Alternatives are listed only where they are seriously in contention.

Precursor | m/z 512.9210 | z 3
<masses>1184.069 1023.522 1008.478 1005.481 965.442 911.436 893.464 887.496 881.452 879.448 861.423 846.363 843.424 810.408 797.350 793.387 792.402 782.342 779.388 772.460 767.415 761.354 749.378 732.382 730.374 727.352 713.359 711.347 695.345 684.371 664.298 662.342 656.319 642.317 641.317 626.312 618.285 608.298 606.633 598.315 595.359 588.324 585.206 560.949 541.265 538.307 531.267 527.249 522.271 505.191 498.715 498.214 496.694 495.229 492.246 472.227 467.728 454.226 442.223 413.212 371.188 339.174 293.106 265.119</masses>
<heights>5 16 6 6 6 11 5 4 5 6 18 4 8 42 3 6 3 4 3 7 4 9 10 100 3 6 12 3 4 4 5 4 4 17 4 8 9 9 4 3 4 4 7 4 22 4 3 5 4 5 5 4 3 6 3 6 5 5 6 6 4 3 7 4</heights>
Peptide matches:
1. SPAPSSVTPATGAHEK (0.99)
PTMs: none; Chemical formula: C65H105N19O24; Protein: General negative regulator of transcription subunit (PDIGIT_LOCUS15623, A0A9W4UWW3); Location: 401-416; Residues whose order the peaks leave open: S1-A3, P4-S6, G12-A13, H14-K16
Ion assignments:
371.188,int. PSSV
413.212,y3
527.249,b6
541.265,y5
598.315,a7
608.298,b7-H2O
626.312,b7
641.317,y13(2+)
642.317,y6
695.345,y7-H2O
713.359,y7
727.352,b8
792.402,y8-H2O
793.387,y8-NH3
810.408,y8
893.464,y9-H2O
911.436,y9

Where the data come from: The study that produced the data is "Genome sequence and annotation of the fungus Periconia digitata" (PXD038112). Organism of origin: Periconia digitata. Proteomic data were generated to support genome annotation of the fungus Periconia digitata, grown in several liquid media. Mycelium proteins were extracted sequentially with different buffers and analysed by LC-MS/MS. Sample conditions: strain: Y3 (CNCM I-4278); material: mycelium. Proteins were subjected to digestion with trypsin. The data come from timsTOF Pro.